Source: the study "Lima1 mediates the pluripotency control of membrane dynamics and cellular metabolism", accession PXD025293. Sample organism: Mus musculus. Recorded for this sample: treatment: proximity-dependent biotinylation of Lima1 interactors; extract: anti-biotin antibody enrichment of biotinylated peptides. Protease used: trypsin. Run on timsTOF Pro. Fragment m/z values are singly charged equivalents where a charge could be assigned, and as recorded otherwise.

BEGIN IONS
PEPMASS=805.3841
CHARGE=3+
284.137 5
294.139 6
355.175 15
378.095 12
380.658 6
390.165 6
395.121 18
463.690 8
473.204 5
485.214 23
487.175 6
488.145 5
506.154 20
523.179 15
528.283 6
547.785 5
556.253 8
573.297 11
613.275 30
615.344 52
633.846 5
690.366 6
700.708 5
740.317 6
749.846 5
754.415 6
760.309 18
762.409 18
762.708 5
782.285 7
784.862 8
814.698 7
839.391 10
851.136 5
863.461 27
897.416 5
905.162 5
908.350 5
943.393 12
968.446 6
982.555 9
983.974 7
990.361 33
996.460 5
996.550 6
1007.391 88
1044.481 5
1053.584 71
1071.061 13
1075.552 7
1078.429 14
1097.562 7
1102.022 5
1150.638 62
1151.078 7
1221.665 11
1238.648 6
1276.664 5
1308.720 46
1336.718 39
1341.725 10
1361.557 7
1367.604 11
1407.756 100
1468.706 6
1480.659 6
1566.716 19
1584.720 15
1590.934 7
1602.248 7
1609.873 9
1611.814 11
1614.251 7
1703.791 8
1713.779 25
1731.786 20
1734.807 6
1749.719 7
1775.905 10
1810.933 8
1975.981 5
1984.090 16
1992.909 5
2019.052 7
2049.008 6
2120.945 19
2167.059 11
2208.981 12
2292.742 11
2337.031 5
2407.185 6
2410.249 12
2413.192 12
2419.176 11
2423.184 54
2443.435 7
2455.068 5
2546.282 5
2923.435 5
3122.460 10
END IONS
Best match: SLLVVHFWAPWAPQC[+57.0215]VQM[+15.9949]ND [probable]
Formula: C111H160N28O29S2; Error: -1.8 ppm; Matched intensity: 47%; Cleavages seen: 9 of 19; Taxon: Mus musculus; Precursor neutral mass: 2413.130 Da; Cleavage: one end was not made by the enzyme
Peak labels: {"int. WAP": 355.175, "y3-NH3+": 378.095, "y3+": 395.121, "int. PQC[+57.0215]V": 485.214, "y4-NH3+": 506.154, "y4+": 523.179, "int. PQC[+57.0215]VQ": 613.275, "int. PWAPQC[+57.0215]": 740.317, "int. PQC[+57.0215]VQM[+15.9949]": 760.309, "y6+": 782.285, "y15-NH3++": 943.393, "b8+": 982.555, "y8-NH3+": 990.361, "y8+": 1007.391, "b9+": 1053.584, "y9+": 1078.429, "b10+": 1150.638, "a11+": 1308.720, "b11+": 1336.718, "y11+": 1361.557, "b12+": 1407.756, "b18+": 2167.059}